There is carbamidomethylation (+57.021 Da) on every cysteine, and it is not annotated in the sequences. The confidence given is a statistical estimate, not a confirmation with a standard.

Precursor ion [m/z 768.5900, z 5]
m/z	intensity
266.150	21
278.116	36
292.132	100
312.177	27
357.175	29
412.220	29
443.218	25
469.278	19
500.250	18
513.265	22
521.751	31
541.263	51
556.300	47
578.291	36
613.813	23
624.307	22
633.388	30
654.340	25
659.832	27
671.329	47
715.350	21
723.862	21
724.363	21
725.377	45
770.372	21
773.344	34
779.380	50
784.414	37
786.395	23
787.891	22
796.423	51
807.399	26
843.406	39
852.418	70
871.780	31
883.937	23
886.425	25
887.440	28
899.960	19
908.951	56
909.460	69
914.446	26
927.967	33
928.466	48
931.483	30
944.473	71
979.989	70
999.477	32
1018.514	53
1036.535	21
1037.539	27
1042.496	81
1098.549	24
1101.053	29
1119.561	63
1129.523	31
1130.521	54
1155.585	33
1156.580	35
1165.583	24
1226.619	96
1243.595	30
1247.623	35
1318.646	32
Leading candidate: GAVFQTHTAELAPSVQELAALEQQAQTSFIDLMHR selected as M+1 (confidence 90%)
Modified residues: none
Elemental formula: C168H265N47O54S
Calculated mass: 3836.9156 Da
Matched intensity: 63%
Cleavages seen: 21 of 34
Observed mass: 3837.914 Da (M+1 peak)
Stretches of unproven order: G1-E10, P13-Q16, H34-R35
Fragment ions:
312.177	y2+
357.175	int(VQE)
412.220	int(PSVQ)
443.218	y3+
521.751	b10++
541.263	int(PSVQE)
556.300	y4+
578.291	b11++
613.813	b12++
624.307	y10++
659.832	y11++
671.329	y5+
715.350	y12-NH3++
723.862	y12++
724.363	y12++ isotope
779.380	y13-NH3++
784.414	y6+
787.891	y13++
843.406	y14-H2O++
852.418	y14++
883.937	b17++
908.951	y15++
909.460	y15++ isotope
914.446	y7-NH3+
931.483	y7+
944.473	y16++
979.989	y17++
1018.514	y8+
1036.535	y18++
1042.496	b10+
1101.053	y19++
1119.561	y9+
1155.585	b11+
1156.580	y20-NH3++
1226.619	b12+
1247.623	y10+
1318.646	y11+

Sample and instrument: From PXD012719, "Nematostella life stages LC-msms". Source organism: Nematostella vectensis. Enzyme: trypsin. The measurements used Q Exactive as the mass spectrometer and HCD for fragmentation.